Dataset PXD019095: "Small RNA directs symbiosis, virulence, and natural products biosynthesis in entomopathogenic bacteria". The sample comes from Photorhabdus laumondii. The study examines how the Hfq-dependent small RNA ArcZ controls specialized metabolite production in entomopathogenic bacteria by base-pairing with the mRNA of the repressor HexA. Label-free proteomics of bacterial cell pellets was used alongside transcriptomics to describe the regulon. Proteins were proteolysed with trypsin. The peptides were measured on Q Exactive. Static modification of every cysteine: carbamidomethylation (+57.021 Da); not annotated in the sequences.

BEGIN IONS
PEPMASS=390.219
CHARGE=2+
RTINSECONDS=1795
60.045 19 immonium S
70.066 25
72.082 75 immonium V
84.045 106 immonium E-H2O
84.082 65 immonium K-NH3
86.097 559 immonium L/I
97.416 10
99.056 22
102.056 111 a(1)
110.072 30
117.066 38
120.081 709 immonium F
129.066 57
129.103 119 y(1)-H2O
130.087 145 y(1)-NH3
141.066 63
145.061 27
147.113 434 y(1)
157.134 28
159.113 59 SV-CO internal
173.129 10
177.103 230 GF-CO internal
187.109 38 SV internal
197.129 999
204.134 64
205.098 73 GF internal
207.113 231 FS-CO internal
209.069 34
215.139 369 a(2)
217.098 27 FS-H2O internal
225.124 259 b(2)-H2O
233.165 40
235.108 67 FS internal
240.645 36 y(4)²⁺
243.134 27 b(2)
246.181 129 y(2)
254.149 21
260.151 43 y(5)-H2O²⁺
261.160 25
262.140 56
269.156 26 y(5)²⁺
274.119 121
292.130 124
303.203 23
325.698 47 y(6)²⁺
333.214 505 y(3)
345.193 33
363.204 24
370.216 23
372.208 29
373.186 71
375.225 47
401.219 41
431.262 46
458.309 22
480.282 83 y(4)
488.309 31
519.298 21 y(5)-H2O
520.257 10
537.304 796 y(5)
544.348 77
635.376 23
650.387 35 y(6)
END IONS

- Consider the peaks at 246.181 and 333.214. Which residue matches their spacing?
  The residue matching the gap of 87.033 is serine (S), residue mass 87.032.

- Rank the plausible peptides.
  ELGFSVK
Est. probability: 0.99
Alternative assignments: none in contention
Apparently also in the isolation window: GSFLIDK/2 at m/z 390.22, with b(2) (145.061), y(2) (262.140), b(3) (292.130), y(3) (375.225), y(4) (488.309), y(5) (635.376)